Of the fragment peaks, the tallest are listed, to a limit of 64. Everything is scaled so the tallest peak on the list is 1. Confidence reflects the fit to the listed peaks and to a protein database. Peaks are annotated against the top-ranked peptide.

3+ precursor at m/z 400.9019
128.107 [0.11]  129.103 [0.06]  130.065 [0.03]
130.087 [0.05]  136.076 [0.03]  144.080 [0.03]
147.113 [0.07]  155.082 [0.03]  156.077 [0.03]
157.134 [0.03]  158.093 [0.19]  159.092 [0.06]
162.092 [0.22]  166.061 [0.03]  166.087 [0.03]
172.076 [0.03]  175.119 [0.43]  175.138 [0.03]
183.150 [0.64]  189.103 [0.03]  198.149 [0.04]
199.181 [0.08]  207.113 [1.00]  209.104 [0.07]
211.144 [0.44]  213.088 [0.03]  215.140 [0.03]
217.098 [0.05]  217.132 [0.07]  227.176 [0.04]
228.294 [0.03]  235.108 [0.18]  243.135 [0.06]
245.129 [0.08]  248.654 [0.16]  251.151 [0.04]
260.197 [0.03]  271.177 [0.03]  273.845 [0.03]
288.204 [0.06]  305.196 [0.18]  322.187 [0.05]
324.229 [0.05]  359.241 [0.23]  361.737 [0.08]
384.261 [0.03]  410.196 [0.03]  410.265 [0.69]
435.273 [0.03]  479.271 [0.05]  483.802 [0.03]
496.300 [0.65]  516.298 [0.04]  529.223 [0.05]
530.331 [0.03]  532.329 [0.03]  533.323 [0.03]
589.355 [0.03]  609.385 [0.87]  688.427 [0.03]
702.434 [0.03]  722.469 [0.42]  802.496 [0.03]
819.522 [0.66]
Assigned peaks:
ion	m/z
y1	175.119
y2	288.204
y3	359.241
y4	496.300
y4++	248.654
y5	609.385
y5++	305.196
y6	722.469
y6++	361.737
y7	819.522
y7++	410.265
y7+++	273.845
y8++	483.802
b2	235.108
y1-NH3	158.093
y2-NH3	271.177
y4-NH3	479.271
y7-NH3	802.496
b2-H2O	217.098
a2	207.113
PI-CO internal	183.150
II-CO internal	199.181
HA internal	209.104
PI internal	211.144
II internal	227.176
FP internal	245.129
IH internal	251.151
IHA internal	322.187
PII internal	324.229
IIHA internal	435.273
PIIHA internal	532.329
Shortlist:
1. FSFPIIHAIR: 0.99
Observed mass: 1199.684 Da

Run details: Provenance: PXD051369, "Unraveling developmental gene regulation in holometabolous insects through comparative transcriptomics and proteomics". Source species: Bombyx mori. The sample: material: whole animal; time: pupa, day 3 post-pupation; stage: pupa. Cleavage enzyme: trypsin. Precursors were fragmented using HCD; instrument: Orbitrap Exploris 480.